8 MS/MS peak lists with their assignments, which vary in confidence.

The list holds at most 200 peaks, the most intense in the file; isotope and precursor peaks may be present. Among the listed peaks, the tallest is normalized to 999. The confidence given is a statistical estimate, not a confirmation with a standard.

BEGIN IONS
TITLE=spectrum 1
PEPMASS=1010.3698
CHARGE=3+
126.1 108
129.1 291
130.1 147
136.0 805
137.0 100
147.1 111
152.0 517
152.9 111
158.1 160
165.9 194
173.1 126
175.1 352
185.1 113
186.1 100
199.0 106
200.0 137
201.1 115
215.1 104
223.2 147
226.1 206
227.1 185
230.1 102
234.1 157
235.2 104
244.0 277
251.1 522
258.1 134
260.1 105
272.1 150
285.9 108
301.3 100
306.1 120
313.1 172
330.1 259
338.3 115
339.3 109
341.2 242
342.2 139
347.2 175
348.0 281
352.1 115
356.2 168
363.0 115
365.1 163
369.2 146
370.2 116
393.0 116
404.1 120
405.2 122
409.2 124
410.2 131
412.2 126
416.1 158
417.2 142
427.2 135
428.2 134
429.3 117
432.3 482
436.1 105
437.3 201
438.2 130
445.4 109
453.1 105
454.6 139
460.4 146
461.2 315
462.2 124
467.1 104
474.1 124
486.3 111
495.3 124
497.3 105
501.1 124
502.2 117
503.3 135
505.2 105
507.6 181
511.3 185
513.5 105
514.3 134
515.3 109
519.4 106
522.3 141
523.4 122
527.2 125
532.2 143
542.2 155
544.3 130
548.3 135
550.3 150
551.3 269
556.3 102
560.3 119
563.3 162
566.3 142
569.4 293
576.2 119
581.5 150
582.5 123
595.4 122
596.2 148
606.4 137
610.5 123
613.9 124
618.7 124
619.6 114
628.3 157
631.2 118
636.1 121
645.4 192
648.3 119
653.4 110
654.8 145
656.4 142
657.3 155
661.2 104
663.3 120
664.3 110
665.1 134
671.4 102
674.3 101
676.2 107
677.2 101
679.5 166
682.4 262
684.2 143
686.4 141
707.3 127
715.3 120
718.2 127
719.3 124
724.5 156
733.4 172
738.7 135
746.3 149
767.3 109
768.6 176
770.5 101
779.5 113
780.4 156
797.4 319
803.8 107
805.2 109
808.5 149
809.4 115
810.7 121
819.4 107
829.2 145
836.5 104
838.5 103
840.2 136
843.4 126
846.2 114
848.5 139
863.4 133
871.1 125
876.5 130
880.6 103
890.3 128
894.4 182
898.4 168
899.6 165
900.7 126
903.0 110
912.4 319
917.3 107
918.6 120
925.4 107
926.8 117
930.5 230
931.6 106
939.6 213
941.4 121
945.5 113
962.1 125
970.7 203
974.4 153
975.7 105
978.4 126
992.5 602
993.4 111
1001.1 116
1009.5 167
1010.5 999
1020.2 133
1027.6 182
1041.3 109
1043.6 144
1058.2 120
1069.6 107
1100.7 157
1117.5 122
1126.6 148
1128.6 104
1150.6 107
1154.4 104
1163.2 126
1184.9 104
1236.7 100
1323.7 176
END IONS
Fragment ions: -
Proposed peptide: no confident match

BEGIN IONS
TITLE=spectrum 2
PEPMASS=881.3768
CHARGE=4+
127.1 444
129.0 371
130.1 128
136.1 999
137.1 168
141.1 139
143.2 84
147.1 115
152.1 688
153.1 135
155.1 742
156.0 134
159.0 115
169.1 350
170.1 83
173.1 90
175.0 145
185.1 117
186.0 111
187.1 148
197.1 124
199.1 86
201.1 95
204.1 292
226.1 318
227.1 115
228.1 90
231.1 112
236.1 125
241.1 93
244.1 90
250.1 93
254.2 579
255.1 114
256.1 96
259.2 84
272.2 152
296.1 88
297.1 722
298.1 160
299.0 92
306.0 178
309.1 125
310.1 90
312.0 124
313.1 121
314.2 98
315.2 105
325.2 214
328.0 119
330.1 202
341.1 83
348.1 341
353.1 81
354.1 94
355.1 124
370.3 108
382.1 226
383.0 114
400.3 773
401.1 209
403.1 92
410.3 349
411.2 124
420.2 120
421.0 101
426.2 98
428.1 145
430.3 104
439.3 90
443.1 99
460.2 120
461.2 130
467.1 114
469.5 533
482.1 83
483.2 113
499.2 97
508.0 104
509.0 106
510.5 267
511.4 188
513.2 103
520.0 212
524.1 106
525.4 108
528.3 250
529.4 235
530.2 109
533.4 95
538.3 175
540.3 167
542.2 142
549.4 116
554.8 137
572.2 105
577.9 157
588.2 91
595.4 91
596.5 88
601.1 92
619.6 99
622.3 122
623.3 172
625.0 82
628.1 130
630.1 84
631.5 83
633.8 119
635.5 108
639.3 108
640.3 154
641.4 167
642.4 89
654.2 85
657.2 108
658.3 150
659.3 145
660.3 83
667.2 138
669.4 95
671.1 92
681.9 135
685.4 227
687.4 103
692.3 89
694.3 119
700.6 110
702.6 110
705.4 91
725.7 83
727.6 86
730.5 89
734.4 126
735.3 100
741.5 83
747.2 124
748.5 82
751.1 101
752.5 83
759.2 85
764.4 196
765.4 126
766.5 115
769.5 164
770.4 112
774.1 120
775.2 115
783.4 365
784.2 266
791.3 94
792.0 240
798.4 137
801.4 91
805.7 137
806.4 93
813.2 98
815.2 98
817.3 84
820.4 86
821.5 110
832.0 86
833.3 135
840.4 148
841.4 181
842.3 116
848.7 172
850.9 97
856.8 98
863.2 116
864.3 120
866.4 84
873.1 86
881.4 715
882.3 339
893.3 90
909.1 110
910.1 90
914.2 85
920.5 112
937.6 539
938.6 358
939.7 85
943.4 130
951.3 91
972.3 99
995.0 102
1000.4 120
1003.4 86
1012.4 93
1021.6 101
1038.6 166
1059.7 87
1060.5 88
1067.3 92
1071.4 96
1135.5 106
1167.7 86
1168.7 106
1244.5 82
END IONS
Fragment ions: -
Proposed peptide: no confident match

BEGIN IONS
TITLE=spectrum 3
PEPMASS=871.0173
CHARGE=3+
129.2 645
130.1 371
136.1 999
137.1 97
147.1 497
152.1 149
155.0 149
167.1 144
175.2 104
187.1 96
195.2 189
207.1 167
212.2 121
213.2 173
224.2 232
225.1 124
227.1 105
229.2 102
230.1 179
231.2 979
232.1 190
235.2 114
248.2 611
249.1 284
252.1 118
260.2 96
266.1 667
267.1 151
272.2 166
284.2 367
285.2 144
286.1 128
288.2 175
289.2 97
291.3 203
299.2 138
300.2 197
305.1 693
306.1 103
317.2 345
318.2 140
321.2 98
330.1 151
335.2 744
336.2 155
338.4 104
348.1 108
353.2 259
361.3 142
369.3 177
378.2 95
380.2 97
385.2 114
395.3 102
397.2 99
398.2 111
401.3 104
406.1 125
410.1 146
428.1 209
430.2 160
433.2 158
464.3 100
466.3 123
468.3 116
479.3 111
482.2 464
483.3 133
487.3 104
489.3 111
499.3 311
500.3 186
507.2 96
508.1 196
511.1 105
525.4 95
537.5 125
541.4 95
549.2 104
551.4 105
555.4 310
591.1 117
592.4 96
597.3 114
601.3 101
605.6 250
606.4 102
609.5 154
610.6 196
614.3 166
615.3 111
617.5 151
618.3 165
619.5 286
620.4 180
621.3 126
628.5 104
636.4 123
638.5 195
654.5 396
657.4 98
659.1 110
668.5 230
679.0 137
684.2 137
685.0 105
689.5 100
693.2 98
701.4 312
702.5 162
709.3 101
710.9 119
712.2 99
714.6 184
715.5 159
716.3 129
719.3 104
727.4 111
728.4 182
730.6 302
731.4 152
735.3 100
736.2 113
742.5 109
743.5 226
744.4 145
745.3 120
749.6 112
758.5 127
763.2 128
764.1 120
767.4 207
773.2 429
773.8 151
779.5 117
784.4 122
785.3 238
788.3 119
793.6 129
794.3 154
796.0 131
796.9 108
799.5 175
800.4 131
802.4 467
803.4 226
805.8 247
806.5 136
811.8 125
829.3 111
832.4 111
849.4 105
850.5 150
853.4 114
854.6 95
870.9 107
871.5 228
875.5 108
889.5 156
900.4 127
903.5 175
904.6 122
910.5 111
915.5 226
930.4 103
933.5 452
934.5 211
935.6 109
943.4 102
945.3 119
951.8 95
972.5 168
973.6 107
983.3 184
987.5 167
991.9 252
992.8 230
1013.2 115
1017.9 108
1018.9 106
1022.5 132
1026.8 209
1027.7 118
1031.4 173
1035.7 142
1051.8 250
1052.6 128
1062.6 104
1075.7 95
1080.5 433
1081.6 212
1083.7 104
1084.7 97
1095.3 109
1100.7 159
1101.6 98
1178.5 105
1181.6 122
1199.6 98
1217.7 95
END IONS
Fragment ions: y1 +K (147.1) | y2 +T (248.2) | y3 +L (361.3) | y6 +DSS(ph) (730.6) | b2 +KH (266.1) | b3 +S(ph) (433.2) | b7 (829.3) | b8 +T (930.4) | b13++ (668.5) | y1-H2O (129.2) | y9-H3PO4 (1031.4) | y10-H3PO4 (1178.5) | b3-H3PO4 (335.2)
Proposed peptide: KHS(ph)PGEITGPGGHFMTS(ph)DSS(ph)LTK
Reliability: 20%
Could also be: KHS(ph)PGEITGPGGHFMTS(ph)DS(ph)SLTK, probability 20%; KHS(ph)PGEITGPGGHFMTSDS(ph)S(ph)LTK, probability 10%; KHS(ph)PGEITGPGGHFMT(ph)S(ph)DSSLTK, probability 10%
Too few site-determining ions to place the modification firmly.

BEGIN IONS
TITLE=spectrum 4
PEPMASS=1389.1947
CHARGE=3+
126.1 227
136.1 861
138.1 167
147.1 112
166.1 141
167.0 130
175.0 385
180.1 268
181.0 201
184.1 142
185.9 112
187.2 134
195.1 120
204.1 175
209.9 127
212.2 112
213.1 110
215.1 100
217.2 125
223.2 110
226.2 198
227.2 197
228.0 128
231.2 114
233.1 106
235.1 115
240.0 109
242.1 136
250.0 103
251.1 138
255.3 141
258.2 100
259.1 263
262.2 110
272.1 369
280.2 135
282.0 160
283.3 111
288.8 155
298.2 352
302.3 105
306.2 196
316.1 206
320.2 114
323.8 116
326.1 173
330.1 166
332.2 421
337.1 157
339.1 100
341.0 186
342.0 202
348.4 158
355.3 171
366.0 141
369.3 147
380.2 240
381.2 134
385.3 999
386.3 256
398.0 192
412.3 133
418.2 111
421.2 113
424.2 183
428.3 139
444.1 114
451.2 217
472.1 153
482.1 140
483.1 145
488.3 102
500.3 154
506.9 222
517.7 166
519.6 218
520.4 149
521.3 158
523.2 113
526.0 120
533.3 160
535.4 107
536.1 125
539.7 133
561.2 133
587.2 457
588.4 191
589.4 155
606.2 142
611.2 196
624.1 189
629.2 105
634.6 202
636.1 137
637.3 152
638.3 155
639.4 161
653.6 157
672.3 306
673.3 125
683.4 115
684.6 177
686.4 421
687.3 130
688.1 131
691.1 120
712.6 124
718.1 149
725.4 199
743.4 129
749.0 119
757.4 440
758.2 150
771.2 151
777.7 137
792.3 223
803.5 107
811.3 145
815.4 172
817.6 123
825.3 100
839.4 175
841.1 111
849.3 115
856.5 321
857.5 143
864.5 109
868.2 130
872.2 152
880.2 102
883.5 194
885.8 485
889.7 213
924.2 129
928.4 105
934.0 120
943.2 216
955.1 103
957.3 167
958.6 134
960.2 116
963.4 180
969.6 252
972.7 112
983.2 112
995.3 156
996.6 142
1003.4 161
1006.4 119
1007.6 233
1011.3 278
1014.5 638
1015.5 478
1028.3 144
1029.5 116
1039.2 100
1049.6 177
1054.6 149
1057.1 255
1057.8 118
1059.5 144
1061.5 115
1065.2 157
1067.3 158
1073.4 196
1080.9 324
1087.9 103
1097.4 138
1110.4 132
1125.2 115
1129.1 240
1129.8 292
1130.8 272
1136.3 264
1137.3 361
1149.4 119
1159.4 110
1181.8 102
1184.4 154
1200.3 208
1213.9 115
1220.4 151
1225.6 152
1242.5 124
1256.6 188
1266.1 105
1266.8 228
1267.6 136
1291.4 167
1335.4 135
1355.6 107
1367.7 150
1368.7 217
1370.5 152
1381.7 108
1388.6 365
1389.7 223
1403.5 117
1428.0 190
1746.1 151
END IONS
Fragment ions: -
Proposed peptide: unassigned

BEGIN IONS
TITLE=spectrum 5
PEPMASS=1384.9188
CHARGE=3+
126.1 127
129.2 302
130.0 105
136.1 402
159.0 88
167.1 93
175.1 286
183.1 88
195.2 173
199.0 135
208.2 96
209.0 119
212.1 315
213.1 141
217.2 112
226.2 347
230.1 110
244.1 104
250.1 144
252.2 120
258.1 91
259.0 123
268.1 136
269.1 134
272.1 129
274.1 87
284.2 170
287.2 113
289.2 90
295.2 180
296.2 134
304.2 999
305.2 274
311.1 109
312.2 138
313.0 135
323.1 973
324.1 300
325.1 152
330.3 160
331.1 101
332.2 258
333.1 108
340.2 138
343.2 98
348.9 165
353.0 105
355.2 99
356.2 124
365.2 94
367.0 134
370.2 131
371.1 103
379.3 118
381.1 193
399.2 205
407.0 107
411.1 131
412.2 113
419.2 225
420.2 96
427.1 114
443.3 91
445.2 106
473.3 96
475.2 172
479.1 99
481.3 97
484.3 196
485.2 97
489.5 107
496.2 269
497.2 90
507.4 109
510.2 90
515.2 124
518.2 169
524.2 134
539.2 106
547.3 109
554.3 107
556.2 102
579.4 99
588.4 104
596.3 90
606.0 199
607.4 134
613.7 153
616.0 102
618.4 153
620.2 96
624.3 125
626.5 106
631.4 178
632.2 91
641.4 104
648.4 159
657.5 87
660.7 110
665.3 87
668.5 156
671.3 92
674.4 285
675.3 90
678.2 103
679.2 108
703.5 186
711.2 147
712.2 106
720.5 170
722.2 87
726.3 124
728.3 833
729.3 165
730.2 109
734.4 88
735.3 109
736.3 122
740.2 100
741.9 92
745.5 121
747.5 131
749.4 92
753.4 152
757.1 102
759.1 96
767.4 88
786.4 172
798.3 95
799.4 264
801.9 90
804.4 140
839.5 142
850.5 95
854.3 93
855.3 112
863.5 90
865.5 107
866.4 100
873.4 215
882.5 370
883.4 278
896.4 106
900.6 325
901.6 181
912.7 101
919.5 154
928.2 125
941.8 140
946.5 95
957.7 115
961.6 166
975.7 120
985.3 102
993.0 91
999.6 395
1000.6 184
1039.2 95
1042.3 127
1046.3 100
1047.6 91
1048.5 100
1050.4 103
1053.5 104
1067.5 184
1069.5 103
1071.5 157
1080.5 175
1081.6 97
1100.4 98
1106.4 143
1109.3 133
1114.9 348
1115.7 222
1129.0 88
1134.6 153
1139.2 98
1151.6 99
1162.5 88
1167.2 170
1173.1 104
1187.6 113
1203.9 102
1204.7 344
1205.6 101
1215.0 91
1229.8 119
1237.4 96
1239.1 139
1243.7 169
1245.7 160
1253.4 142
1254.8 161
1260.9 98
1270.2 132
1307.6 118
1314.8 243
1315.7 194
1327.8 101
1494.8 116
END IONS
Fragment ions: y1 +R (175.1) | y2 +E (304.2) | y3 +D (419.2) | y4 +V (518.2) | y5 +L (631.4) | y6 +P (728.3) | y8 +TA (900.6) | y9 +V (999.6) | y10 +D (1114.9) | y11 +E (1243.7) | y12 +A (1314.8) | b8-H3PO4 (786.4) | y5 iso1 (632.2) | y6 iso1 (729.3) | y9 iso1 (1000.6) | y12 iso1 (1315.7)
Proposed peptide: ES(ph)PPQPPADDGAEEPGSETSDAKST(ph)PTAEDVTAPLVDER
Reliability: 45%
Could also be: ES(ph)PPQPPADDGAEEPGSETSDAKS(ph)TPTAEDVTAPLVDER, probability 20%; ES(ph)PPQPPADDGAEEPGSETSDAKSTPT(ph)AEDVTAPLVDER, probability 10%; ES(ph)PPQPPADDGAEEPGSETS(ph)DAKSTPTAEDVTAPLVDER, probability 5%
Too few site-determining ions to place the modification firmly.
Protein's organism: Mus musculus

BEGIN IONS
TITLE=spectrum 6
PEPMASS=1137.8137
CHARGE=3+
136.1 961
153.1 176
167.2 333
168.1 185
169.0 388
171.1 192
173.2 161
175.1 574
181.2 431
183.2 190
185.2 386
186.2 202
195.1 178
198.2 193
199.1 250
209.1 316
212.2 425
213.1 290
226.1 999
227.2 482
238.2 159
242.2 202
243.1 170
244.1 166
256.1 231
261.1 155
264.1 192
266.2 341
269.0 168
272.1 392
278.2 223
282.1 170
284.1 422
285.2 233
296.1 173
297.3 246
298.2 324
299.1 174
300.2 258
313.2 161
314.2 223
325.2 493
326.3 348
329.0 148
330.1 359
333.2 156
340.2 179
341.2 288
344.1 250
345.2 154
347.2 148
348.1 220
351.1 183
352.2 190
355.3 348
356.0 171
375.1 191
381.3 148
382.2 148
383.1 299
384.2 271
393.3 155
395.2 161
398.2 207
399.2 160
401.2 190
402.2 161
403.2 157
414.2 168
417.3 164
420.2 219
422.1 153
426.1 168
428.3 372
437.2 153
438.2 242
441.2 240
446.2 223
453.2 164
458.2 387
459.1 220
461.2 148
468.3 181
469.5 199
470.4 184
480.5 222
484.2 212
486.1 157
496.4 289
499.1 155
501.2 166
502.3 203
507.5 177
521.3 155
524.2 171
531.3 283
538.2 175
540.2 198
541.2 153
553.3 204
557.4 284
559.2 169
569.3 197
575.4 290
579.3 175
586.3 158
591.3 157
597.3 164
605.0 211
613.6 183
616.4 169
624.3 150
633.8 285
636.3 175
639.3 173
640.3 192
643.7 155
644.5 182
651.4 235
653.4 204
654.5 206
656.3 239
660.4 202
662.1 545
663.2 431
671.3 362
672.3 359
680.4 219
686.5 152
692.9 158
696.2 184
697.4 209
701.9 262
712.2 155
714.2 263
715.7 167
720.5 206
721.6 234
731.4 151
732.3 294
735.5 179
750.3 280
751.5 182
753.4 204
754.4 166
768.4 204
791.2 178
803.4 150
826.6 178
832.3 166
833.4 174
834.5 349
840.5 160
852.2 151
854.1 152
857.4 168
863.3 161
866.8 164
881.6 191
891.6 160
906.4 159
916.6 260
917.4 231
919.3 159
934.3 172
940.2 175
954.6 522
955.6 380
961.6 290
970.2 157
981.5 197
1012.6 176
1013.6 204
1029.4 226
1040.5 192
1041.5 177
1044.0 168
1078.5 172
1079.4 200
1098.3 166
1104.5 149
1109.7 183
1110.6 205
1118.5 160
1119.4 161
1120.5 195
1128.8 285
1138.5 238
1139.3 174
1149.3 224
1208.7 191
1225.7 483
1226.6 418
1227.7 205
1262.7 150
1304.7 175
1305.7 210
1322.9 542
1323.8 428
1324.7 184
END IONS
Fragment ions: y1 +R (175.1) | y2++ +W (181.2) | y3 +P (458.2) | y4 +V (557.4) | y6 +GG (671.3) | y9 +PSV (954.6) | y12 +PSS (1225.7) | y13 +P (1322.9) | y21++ (1109.7) | b3 +GTP (256.1) | b4 +V (355.3) | y8 or b16-H3PO4++ (857.4) | y9 iso1 (955.6) | y12 iso1 (1226.6) | y13 iso1 (1323.8)
Proposed peptide: GTPVHT(ph)PKES(ph)PAGT(ph)PNPT(ph)PPSSPSVGGVPWR
Reliability: 40%
Could also be: GT(ph)PVHT(ph)PKES(ph)PAGT(ph)PNPTPPSSPSVGGVPWR, probability 15%; GT(ph)PVHTPKES(ph)PAGT(ph)PNPT(ph)PPSSPSVGGVPWR, probability 10%; GT(ph)PVHT(ph)PKES(ph)PAGTPNPT(ph)PPSSPSVGGVPWR, probability 10%
Too few site-determining ions to place the modification firmly.

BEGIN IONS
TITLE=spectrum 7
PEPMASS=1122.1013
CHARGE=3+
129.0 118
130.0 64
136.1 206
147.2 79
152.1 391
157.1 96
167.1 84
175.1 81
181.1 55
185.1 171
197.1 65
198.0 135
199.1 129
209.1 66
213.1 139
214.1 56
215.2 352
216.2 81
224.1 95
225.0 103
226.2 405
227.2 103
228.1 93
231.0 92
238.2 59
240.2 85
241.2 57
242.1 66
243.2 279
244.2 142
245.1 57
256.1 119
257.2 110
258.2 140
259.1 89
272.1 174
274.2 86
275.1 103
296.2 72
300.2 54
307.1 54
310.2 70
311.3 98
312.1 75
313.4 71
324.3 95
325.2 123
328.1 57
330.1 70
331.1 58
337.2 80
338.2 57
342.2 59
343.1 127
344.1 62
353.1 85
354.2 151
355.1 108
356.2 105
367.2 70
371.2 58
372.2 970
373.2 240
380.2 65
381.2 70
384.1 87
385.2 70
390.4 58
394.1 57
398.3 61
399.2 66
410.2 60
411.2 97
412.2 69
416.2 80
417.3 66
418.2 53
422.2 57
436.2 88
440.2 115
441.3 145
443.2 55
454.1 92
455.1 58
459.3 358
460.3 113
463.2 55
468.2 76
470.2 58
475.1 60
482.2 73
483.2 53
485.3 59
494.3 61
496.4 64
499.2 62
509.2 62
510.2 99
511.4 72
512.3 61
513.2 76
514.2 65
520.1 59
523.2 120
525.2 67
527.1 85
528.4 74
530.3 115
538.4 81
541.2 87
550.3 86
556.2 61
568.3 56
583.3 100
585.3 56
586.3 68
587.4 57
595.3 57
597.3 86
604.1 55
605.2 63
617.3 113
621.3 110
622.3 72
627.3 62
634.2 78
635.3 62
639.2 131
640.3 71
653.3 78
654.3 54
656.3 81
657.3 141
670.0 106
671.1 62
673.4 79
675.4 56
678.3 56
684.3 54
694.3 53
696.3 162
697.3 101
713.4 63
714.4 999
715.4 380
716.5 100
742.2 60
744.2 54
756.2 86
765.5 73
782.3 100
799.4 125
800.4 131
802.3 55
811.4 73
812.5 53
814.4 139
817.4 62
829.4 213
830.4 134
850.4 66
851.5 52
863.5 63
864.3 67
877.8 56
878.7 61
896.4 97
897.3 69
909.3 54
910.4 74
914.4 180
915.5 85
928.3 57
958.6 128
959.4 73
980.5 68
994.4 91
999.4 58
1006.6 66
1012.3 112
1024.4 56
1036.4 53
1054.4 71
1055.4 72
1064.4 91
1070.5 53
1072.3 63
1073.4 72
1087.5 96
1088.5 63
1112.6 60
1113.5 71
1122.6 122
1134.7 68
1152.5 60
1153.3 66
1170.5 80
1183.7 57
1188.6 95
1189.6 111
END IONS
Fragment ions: y1 +K (147.2) | y2 +Q (275.1) | y3 +P (372.2) | y4 +S (459.3) | y5 +A (530.3) | y6 +S (617.3) | y7 +P (714.4) | y8 +D (829.4) | y9 +E (958.6) | y10 +E (1087.5) | y11 +T (1188.6) | b2 +EL (243.2) | b3 +V (342.2) | b4 +G (399.2) | y2-NH3 (258.2) | y3-H2O (354.2) | y4-H2O (441.3) | b11-H3PO4 (1055.4) | b12-H3PO4 (1170.5) | a2 (215.2) | y3 iso1 (373.2) | y4 iso1 (460.3) | y7 iso1 (715.4) | y8 iso1 (830.4) | y9 iso1 (959.4) | y10 iso1 (1088.5)
Proposed peptide: ELVGDTGS(ph)QEGDNEQPS(ph)GSETEEDPSASPQK
Reliability: 20%
Could also be: ELVGDTGS(ph)QEGDNEQPSGS(ph)ETEEDPSASPQK, probability 15%; ELVGDT(ph)GSQEGDNEQPS(ph)GSETEEDPSASPQK, probability 15%; ELVGDT(ph)GSQEGDNEQPSGS(ph)ETEEDPSASPQK, probability 15%
Too few site-determining ions to place the modification firmly.

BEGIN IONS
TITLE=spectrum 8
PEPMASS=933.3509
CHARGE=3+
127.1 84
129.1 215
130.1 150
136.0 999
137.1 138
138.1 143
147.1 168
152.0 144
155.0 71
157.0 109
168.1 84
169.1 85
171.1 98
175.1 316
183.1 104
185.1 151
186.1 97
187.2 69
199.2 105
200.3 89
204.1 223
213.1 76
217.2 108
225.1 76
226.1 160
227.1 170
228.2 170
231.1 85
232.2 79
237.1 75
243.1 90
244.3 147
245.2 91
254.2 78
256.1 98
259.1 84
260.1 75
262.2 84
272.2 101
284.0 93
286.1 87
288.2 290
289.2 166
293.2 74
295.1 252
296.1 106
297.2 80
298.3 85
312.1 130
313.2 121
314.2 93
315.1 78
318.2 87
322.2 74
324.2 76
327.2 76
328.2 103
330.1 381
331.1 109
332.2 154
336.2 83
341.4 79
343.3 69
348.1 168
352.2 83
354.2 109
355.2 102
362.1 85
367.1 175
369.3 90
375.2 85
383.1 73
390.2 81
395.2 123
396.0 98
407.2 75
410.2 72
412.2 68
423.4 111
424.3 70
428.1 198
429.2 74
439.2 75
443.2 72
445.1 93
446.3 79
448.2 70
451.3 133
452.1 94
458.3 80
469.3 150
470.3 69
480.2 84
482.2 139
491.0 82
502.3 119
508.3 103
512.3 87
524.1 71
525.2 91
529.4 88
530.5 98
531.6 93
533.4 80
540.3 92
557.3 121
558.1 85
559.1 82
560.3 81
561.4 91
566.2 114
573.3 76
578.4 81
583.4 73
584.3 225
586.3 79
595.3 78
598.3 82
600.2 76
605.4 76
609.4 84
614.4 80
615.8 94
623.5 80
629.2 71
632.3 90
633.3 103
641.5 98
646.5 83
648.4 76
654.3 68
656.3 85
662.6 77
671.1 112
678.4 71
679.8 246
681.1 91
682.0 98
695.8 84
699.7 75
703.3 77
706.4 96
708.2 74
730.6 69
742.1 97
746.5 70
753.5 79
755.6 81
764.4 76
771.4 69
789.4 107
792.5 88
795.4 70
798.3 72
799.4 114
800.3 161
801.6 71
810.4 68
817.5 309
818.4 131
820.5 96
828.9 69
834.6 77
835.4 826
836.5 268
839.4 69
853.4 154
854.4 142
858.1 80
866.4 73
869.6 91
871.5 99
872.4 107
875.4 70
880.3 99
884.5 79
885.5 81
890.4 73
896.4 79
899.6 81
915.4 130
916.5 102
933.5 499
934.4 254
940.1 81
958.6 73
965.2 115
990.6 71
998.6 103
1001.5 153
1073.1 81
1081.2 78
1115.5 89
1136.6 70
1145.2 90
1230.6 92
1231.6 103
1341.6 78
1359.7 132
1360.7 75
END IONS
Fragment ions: -
Proposed peptide: no reliable match

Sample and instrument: This one is from Mus musculus. What were the spectra measured on? Orbitrap Fusion Lumos. Fragment masses are of low resolution, good to about 0.5 m/z.